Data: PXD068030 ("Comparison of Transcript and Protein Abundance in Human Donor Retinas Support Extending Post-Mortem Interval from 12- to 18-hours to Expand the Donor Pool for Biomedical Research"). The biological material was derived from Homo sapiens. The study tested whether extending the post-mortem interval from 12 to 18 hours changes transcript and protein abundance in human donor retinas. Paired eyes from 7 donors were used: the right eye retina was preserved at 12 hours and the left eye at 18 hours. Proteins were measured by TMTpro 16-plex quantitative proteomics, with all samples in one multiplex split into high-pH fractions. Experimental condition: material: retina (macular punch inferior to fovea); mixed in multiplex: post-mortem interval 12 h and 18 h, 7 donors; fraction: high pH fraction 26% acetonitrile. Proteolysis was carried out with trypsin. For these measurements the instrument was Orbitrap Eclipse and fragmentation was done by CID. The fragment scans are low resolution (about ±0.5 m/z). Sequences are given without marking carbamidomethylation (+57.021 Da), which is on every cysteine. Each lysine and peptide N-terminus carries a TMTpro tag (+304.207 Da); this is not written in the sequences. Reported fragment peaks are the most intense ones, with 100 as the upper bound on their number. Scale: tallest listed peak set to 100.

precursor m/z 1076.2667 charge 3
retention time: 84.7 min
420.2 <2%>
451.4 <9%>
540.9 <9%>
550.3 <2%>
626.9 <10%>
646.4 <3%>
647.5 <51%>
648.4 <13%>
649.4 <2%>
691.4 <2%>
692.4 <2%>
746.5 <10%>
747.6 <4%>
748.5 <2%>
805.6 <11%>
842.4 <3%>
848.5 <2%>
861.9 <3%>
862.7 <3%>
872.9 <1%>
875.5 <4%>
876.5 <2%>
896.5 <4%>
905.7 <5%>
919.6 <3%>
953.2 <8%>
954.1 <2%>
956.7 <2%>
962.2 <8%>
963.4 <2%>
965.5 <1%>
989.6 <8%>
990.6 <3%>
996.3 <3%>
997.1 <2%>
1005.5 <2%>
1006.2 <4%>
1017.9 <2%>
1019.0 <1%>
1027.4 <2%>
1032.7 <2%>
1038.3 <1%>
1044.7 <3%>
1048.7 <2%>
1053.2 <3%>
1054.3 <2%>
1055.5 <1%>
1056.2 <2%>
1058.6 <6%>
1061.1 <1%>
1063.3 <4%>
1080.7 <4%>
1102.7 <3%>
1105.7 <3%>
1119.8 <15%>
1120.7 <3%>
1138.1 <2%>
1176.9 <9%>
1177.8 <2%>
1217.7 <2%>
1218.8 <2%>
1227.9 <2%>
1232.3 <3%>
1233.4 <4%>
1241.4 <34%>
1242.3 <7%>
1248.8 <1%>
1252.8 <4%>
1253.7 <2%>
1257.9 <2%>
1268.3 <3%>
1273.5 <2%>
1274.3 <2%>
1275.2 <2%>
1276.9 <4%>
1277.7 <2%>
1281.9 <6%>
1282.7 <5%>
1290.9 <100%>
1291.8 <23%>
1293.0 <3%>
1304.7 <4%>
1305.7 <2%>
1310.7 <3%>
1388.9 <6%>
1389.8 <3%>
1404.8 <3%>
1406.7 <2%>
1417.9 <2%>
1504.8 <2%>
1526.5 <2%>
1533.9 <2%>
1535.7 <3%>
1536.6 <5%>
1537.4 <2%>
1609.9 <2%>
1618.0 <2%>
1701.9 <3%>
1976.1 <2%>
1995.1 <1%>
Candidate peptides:
1. DKLDGN[+0.9840]ELDLSLSDLNEVPVK, 95%
Theoretical neutral mass: 3225.7802 Da
Mass error: -0.6 ppm
Explained intensity: 66%
Bond coverage: 14 of 20
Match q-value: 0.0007
Organism: Homo sapiens
Measured neutral mass: 3225.778 Da
Order taken from the database: K2-D4, G5-N6, E7-D9, P19-V20
What each peak is: 420.2 = b_1, 451.4 = y_1, 540.9 = b_4 2+, 626.9 = b_6 2+, 647.5 = y_3, 648.4 = y_3 iso1, 746.5 = y_4, 747.6 = y_4 iso1, 805.6 = b_9 2+, 861.9 = b_10 2+, 875.5 = y_5, 876.5 = y_5 iso1, 896.5 = b_11-H2O 2+, 905.7 = b_11 2+, 953.2 = b_12-H2O 2+, 962.2 = b_12 2+, 989.6 = y_6, 990.6 = y_6 iso1, 1005.5 = b_13 2+, 1063.3 = b_14 2+, 1080.7 = b_4, 1102.7 = y_7, 1119.8 = b_15 2+, 1176.9 = b_16 2+, 1232.3 = b_17-H2O 2+, 1241.4 = b_17 2+, 1252.8 = b_6, 1253.7 = b_6 iso1, 1290.9 = b_18 2+, 1304.7 = y_9, 1305.7 = y_9 iso1, 1388.9 = b_20 2+, 1417.9 = y_10, 1609.9 = b_9, 1618.0 = y_12